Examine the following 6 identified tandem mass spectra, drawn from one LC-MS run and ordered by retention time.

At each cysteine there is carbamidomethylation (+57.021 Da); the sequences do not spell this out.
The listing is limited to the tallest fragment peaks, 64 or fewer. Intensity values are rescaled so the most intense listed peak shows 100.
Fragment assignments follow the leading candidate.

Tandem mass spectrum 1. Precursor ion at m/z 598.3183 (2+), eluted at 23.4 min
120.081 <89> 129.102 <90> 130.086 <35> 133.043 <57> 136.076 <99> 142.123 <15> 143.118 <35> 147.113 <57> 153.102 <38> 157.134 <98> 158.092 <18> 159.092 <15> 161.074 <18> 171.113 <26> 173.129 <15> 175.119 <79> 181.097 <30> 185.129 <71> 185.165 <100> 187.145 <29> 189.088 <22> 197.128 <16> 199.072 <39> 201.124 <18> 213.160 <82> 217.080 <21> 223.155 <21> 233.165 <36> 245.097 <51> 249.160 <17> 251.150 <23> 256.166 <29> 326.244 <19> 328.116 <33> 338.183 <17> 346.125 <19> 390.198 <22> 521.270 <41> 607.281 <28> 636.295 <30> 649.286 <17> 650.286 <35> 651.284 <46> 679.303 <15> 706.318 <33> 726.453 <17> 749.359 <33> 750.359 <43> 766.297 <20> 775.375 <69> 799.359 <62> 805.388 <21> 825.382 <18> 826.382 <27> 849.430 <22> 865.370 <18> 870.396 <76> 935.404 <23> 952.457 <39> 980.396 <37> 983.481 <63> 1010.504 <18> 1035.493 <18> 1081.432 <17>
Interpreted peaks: 136.08 [Y immonium], 158.09 [y1-17], 175.12 [y1], 185.17 [a2], 213.16 [b2], 326.24 [b3], 521.27 [y5], 636.30 [y6], 799.36 [y7], 849.43 [b8], 870.40 [y8], 983.48 [y9]
Match: VLLAYDSSTAR
Certainty: confident
Chemical formula: C52H86N14O18
Error: -2.0 ppm
Explained intensity: 29%
Residues whose order the peaks leave open: V1-L2, T9-A10

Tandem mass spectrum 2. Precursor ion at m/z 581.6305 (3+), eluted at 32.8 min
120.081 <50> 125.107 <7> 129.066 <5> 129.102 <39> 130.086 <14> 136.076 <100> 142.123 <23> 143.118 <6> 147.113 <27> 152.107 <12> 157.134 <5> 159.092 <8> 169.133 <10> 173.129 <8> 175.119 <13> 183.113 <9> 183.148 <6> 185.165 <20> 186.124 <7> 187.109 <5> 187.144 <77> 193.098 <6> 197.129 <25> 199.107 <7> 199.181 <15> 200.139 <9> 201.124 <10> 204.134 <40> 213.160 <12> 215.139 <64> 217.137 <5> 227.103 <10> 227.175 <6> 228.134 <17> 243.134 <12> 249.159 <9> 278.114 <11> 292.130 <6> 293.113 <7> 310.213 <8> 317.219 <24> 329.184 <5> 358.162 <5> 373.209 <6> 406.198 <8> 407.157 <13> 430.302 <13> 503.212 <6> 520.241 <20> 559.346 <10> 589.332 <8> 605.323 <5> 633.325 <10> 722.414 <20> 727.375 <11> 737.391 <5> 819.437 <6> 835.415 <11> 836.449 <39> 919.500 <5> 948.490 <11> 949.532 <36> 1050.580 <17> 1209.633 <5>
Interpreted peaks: 120.08 [F immonium], 129.07 [b2], 129.10 [y1-18], 130.09 [y1-17], 136.08 [Y immonium], 147.11 [y1], 187.11 [y3^2], 292.13 [b3], 373.21 [y3], 406.20 [int. YLE], 605.32 [y10^2], 737.39 [y6], 1209.63 [y10]
Match: AGYLEPEVFHLNPEK
Certainty: fairly confident
Chemical formula: C81H119N19O24
Error: +1.2 ppm
Explained intensity: 27%
Residues whose order the peaks leave open: A1-G2, L4-E5, P6-F9, H10-N12, P13-E14
Likely co-fragmented peptide: LTLNYEIIGK, charge 2, m/z 582.34; its peaks: 204.13 [y2], 215.14 [b2], 317.22 [y3], 430.30 [y4], 559.35 [y5], 722.41 [y6], 836.45 [y7], 949.53 [y8], 1050.58 [y9]

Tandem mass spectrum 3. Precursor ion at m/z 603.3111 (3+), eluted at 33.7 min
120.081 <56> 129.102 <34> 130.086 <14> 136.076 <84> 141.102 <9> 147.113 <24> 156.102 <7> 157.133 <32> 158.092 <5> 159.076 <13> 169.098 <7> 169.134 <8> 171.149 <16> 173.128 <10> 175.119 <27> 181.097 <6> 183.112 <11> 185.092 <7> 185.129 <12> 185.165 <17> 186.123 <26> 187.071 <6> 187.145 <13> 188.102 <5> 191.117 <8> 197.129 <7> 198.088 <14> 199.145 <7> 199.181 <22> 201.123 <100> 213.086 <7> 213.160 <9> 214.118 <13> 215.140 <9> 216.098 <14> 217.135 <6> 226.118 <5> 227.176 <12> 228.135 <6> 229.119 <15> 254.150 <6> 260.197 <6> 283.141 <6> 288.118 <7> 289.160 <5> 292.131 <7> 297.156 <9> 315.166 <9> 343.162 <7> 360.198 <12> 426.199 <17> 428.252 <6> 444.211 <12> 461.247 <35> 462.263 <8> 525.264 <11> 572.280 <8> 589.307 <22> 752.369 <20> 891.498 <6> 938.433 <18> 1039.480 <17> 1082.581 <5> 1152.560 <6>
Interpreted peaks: 136.08 [Y immonium], 158.09 [y1-17], 159.08 [int. TG], 175.12 [y1], 185.17 [int. VL-28], 187.07 [int. GE], 187.15 [int. LT-28], 188.10 [int. NT-28], 197.13 [int. LT-18], 198.09 [int. NT-18], 199.18 [int. LL-28], 201.12 [a2], 213.16 [int. VL], 215.14 [int. LT], 216.10 [int. NT], 227.18 [int. LL], 228.14 [int. IN], 229.12 [b2], 288.12 [int. TGE], 289.16 [y2], 292.13 [int. YQ], 315.17 [a3], 343.16 [b3], 360.20 [y3], 426.20 [b4-18], 428.25 [int. INTV], 444.21 [b4], 461.25 [y4], 525.26 [b5-18], 572.28 [y5-17], 589.31 [y5], 752.37 [y6], 938.43 [y8], 1039.48 [y9], 1152.56 [y10]
Match: DINTVLLTGEYQTANR
Certainty: confident
Chemical formula: C77H126N22O28
Error: +0.2 ppm
Explained intensity: 62%
Residues whose order the peaks leave open: D1-I2, V5-L6, G9-E10

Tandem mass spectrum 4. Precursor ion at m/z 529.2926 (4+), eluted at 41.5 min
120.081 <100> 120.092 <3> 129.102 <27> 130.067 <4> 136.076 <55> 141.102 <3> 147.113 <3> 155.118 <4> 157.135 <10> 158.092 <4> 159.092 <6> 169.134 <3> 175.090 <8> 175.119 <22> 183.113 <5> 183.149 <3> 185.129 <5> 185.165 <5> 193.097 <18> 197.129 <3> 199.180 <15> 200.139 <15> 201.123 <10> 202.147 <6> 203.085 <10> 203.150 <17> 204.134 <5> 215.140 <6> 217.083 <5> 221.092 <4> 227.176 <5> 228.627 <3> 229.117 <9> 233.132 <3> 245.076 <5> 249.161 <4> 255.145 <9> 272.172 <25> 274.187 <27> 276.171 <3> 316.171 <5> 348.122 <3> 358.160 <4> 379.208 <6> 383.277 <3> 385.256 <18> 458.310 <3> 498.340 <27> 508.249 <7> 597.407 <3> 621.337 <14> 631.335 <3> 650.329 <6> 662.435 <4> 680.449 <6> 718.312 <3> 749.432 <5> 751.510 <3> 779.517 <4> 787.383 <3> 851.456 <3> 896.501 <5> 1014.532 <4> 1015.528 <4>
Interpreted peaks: 158.09 [y1-17], 175.09 [a2], 175.12 [y1], 203.09 [b2], 255.15 [y2-17], 272.17 [y2], 316.17 [b3], 385.26 [y3], 498.34 [y4], 597.41 [y5]
Match: MAIVDHALHALTDEVIIPR
Certainty: fairly confident
Chemical formula: C94H156N26O27S
Error: +2.8 ppm
Explained intensity: 21%
Residues whose order the peaks leave open: M1-A2, V4-E14

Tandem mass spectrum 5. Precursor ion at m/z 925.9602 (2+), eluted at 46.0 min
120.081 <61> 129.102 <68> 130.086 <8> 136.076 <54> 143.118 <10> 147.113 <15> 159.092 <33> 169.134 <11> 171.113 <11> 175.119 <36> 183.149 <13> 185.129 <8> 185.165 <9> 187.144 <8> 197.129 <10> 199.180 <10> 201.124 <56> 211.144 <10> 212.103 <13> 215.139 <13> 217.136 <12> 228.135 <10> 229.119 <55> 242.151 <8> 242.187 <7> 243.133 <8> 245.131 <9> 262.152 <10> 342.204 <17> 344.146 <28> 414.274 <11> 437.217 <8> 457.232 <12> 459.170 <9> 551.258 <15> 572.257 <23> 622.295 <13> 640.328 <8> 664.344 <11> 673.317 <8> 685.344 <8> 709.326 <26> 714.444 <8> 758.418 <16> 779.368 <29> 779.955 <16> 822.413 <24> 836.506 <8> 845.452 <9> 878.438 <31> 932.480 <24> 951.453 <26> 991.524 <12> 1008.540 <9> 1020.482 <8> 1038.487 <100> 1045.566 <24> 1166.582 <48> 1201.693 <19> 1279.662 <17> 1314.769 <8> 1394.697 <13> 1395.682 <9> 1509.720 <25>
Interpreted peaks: 120.08 [F immonium], 175.12 [y1], 201.12 [a2], 215.14 [int. EL-28], 229.12 [b2], 242.19 [int. LK], 243.13 [int. EL], 342.20 [b3], 344.15 [int. IDD], 457.23 [b4], 572.26 [b5], 622.30 [y5], 685.34 [b6], 709.33 [y6], 822.41 [y7], 951.45 [y8], 1020.48 [y9-18], 1038.49 [y9], 1166.58 [y10], 1279.66 [y11], 1394.70 [y12], 1509.72 [y13]
Match: DLIDDLKSELSGNFER
Certainty: confident
Chemical formula: C79H127N21O30
Error: +0.0 ppm
Explained intensity: 50%
Residues whose order the peaks leave open: D1-L2, G12-E15

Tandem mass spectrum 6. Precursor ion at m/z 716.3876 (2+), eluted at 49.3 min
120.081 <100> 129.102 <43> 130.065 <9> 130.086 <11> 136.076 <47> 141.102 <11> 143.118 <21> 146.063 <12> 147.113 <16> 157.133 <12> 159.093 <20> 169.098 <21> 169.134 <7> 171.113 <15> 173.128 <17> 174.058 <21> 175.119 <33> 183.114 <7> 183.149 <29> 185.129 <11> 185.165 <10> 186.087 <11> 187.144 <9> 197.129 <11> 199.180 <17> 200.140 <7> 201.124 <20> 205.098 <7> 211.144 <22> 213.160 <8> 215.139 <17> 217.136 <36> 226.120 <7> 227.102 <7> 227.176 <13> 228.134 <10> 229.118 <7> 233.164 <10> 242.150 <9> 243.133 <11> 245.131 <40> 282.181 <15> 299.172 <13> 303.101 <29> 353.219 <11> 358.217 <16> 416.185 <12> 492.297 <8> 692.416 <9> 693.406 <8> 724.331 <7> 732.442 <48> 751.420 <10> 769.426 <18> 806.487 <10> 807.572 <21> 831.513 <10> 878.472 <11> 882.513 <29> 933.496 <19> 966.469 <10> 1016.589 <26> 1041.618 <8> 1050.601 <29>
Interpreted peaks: 120.08 [F immonium], 146.06 [a1], 174.06 [b1], 175.12 [y1], 299.17 [int. LGQ], 303.10 [b2], 416.19 [b3], 732.44 [y6], 831.51 [y7], 1016.59 [y9]
Match: (ac)-MELGQVPLLFSR
Certainty: confident
Chemical formula: C65H106N16O18S
Error: +1.0 ppm
Explained intensity: 27%
Residues whose order the peaks leave open: G4-Q5, P7-S11

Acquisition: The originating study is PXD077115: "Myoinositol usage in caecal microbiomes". The sample comes from Gallus gallus. The study asks how gut bacteria of laying hens use myo-inositol, using anaerobic enrichment cultures from ileal and caecal digesta of three hens grown in minimal medium without myo-inositol, with unlabelled myo-inositol or with 13C-labelled myo-inositol. Cultures were sampled over a 36 h time course for metaproteomics with protein stable-isotope probing and 13C-NMR metabolomics. Experimental condition: material: enrichment culture cell pellet from caecal digesta; treatment: 13C-labelled myo-inositol, 1 mM; dose: 1 mM; time: 8 hour incubation; medium: anaerobic minimal medium, 39 °C. Proteolytic enzyme: trypsin. Note that the data were acquired on Q Exactive HF with HCD fragmentation.